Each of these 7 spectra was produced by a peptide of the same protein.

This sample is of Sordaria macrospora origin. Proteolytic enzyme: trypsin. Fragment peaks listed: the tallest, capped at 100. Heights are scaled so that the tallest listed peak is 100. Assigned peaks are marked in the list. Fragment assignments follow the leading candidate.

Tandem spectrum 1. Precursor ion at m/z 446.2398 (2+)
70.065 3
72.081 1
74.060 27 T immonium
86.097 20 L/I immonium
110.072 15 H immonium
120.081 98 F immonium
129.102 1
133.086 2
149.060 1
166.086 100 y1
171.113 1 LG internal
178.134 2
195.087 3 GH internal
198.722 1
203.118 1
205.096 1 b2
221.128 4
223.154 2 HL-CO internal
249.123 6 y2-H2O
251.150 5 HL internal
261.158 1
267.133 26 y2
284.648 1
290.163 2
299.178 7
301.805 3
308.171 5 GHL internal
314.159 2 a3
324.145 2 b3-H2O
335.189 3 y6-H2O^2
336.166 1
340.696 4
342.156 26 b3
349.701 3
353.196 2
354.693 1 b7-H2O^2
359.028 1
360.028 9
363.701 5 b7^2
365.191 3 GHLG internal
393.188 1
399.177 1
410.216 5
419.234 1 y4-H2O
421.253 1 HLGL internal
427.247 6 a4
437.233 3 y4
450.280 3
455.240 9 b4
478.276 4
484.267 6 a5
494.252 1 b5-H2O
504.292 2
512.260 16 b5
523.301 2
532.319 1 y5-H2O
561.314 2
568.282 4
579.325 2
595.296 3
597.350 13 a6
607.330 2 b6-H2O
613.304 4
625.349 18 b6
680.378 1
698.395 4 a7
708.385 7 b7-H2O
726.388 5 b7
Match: FGHLGLTF [98%]

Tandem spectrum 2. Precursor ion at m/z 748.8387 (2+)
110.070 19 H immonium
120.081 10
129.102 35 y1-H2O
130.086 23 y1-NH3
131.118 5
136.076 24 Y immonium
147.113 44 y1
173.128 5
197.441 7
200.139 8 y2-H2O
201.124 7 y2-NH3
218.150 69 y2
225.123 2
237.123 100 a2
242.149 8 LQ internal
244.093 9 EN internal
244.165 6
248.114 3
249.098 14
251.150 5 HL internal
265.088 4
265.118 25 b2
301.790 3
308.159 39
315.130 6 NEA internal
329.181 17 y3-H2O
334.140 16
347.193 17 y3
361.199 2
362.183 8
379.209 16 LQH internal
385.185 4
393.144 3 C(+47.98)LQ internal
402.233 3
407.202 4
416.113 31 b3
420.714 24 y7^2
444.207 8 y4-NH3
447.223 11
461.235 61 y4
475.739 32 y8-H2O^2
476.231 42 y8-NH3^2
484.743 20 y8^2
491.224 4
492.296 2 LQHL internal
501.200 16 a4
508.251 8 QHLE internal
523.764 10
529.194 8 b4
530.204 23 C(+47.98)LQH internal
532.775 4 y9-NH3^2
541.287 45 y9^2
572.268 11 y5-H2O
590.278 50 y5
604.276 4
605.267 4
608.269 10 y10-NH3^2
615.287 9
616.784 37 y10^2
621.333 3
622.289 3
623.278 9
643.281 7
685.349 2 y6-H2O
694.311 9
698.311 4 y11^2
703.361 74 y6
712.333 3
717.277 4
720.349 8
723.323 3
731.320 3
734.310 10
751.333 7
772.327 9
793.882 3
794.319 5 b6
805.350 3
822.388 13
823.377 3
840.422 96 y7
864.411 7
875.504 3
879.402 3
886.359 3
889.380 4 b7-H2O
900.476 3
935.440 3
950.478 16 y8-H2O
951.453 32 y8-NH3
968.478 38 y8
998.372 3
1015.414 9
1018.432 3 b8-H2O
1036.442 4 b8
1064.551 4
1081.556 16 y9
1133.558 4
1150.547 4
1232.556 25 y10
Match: TYC(+47.98)LQHLENEAK [90%]

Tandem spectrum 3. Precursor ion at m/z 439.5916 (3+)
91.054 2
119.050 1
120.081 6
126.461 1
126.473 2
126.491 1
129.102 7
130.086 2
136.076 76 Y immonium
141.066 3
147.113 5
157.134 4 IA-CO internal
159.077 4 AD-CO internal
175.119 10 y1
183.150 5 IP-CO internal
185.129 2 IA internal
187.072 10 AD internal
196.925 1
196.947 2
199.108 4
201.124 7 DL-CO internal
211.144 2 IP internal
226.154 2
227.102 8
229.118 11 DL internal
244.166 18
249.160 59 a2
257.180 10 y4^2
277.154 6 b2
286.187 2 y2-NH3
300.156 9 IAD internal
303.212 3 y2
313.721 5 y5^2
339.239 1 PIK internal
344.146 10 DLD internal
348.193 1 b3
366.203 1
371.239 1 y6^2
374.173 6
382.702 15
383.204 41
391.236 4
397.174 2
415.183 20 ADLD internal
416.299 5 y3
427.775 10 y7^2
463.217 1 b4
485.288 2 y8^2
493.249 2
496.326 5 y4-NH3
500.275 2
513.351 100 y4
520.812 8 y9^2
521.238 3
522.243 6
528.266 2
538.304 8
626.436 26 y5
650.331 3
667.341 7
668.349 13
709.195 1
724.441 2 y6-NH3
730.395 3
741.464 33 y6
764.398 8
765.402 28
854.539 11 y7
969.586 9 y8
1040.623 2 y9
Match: YIADLDIPIKR [99%]

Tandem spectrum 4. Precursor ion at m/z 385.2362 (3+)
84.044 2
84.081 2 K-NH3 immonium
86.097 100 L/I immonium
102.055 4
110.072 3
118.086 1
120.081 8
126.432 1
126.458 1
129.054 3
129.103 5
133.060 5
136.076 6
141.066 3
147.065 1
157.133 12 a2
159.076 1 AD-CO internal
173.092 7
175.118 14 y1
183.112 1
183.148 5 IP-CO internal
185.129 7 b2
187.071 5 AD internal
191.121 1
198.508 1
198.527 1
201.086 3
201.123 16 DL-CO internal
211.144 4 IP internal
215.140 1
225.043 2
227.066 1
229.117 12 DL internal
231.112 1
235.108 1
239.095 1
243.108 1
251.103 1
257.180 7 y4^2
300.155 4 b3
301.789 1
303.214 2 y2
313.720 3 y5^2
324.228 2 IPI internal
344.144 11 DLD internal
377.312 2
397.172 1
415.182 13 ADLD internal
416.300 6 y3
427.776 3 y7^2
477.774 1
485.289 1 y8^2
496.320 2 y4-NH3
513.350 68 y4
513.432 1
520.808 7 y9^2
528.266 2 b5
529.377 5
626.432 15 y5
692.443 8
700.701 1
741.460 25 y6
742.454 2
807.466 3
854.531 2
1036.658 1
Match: IADLDIPIKR [99%]

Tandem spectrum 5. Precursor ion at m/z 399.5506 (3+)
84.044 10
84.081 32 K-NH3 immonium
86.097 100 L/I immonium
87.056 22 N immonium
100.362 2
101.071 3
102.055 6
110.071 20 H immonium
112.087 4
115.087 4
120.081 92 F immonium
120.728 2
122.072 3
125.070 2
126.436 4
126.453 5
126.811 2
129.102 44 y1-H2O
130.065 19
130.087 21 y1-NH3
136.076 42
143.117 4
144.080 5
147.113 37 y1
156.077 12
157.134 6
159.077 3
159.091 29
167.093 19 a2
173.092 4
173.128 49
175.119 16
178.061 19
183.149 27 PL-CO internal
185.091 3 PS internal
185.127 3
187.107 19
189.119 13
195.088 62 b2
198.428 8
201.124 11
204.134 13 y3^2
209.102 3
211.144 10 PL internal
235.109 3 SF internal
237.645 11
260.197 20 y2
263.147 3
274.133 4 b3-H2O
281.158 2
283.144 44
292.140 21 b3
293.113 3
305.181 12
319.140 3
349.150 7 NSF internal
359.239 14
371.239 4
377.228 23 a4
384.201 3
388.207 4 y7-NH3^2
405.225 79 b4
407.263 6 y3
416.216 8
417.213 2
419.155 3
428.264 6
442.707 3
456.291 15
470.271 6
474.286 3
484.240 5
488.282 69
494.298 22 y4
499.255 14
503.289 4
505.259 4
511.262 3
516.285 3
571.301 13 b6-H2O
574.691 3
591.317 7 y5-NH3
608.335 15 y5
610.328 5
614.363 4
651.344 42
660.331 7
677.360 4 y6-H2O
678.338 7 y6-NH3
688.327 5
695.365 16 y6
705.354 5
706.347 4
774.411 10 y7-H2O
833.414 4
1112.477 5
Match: GHPLPSNSFIK [99%]

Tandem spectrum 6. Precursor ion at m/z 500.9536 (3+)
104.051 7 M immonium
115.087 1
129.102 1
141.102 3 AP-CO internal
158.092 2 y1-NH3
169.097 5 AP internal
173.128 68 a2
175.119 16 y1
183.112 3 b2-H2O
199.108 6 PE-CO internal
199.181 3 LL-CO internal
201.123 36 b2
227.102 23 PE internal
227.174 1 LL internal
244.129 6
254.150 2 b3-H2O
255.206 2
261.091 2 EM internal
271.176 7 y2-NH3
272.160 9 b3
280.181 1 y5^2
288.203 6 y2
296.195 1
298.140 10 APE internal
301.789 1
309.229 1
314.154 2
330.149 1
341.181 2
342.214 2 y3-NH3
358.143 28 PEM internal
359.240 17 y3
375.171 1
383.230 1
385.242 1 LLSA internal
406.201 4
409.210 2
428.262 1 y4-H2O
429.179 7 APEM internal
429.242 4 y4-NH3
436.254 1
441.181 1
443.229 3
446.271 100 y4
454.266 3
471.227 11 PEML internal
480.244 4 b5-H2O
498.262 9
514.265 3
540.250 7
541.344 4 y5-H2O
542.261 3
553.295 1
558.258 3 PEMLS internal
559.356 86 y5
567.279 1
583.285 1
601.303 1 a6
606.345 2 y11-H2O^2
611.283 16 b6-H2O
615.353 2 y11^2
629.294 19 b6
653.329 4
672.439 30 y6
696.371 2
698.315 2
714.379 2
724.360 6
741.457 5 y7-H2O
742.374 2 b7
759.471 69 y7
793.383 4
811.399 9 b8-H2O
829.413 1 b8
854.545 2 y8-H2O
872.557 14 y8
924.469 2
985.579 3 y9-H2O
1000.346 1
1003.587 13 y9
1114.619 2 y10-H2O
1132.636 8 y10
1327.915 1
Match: TVAPEMLSLLSALR [99%]

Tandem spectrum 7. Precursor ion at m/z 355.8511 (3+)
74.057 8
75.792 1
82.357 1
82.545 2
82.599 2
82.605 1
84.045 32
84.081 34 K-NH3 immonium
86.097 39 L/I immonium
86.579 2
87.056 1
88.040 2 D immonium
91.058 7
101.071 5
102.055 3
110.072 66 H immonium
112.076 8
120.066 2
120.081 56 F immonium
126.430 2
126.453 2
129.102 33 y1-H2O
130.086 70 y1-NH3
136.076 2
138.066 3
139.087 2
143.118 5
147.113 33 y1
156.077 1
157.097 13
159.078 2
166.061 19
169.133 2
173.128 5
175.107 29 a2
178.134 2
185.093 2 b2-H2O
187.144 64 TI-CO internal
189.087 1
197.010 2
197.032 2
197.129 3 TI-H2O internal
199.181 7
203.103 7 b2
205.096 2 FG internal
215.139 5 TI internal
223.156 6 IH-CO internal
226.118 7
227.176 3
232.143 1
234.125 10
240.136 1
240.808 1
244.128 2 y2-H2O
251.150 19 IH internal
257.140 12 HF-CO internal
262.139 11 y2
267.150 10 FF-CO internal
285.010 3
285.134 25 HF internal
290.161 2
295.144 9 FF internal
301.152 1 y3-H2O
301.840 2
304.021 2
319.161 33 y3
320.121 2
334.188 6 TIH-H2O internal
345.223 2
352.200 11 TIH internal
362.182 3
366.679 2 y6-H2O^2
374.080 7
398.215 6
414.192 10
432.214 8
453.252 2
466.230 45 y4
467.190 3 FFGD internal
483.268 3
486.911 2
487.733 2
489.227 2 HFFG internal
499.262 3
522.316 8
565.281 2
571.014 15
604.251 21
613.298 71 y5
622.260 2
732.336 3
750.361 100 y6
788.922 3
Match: TTIHFFGDK [99%]

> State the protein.
Phosphomannomutase (SMACR_00611, A0A8S8ZKK7).

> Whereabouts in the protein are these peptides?
TVAPEMLSLLSALR (33-46), GHPLPSNSFIK (92-102), YIADLDIPIKR (119-129), IADLDIPIKR (120-129), FGHLGLTF (178-185), TYCLQHLENEAK (203-214), TTIHFFGDK (222-230).

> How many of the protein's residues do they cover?
65 of 267 amino acid residues (24%).